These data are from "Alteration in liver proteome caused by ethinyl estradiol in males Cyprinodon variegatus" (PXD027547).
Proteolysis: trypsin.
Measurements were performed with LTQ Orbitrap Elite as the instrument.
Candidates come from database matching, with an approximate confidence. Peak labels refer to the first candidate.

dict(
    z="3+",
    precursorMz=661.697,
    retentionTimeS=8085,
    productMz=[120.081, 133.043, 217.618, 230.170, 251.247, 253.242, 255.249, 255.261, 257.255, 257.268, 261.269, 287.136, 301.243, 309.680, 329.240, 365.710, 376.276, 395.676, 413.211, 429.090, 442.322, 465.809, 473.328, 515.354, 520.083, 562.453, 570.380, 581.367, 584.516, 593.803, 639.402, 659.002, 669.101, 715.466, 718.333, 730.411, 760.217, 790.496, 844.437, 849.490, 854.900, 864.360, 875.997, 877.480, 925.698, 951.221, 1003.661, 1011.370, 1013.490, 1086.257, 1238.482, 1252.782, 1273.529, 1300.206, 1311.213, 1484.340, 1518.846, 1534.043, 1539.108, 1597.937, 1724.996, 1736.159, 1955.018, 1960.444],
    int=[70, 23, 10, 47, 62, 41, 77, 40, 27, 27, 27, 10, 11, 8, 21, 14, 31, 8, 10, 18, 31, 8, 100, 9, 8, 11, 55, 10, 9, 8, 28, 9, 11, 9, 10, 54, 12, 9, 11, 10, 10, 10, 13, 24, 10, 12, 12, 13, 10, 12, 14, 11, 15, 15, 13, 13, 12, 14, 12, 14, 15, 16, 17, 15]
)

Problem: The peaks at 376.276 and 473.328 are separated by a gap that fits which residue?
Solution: With a residue mass of 97.053, proline (P) matches the gap of 97.052.

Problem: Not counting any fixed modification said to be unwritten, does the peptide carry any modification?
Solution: Yes; a TMT 6/10/11-plex tag on the N-terminus, carbamidomethylation on C4 and a TMT 6/10/11-plex tag on K13.

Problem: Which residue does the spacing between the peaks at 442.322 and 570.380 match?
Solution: The residue matching the gap of 128.058 is glutamine (Q), residue mass 128.059.

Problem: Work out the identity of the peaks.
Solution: 376.276 y1 +K(+229.16), 473.328 y2 +P, 329.240 b1 +(+229.16)-V, 442.322 b2 +I, 570.380 b3 +Q, 730.411 b4 +C(+57.02), 877.480 b5 +F, 301.243 a1, 849.490 a5, 287.136 internal-TGQ, 120.081 imm F, 133.043 imm C(cam), 230.170 tag ion

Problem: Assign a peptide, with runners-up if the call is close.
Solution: (+229.16)-VIQC(+57.02)FAETGQFPK(+229.16) (prob. 99%)

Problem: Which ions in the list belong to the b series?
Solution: b1, b2, b3, b4 and b5.